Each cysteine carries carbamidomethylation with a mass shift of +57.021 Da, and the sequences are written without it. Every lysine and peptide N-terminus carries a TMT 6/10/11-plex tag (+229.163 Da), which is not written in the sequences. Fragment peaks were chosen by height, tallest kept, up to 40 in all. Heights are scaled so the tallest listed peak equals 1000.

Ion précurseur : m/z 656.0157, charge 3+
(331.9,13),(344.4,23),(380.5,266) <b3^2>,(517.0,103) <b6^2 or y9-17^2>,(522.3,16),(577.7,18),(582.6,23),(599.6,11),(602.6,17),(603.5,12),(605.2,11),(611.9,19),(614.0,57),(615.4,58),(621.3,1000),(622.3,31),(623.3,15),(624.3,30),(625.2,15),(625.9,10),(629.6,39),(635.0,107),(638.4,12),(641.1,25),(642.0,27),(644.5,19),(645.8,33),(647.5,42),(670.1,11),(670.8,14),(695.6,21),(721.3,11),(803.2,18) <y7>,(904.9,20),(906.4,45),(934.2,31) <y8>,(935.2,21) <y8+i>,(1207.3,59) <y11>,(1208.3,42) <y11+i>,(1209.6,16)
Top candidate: GKN[Deamidated]ASDMPETITSR [0.30]
Precursor neutral mass: 1965.025 Da

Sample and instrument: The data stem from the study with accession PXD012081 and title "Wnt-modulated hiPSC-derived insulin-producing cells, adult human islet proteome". The biological source of the sample is Homo sapiens. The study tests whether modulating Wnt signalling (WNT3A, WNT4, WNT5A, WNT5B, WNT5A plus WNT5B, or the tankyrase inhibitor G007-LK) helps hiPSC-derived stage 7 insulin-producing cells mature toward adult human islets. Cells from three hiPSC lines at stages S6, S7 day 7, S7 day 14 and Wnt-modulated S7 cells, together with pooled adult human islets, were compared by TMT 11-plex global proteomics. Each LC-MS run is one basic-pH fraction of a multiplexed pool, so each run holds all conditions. Experimental condition: run type: fraction series; material: hiPSC-derived pancreatic endocrine cells and adult pancreatic islets (mixed in TMT pool); extract: basic pH reversed-phase peptide fraction. Enzyme used for proteolysis: trypsin. The instrument was Orbitrap Fusion, and the fragmentation method was CID. The fragment scans are low resolution (about ±0.5 m/z).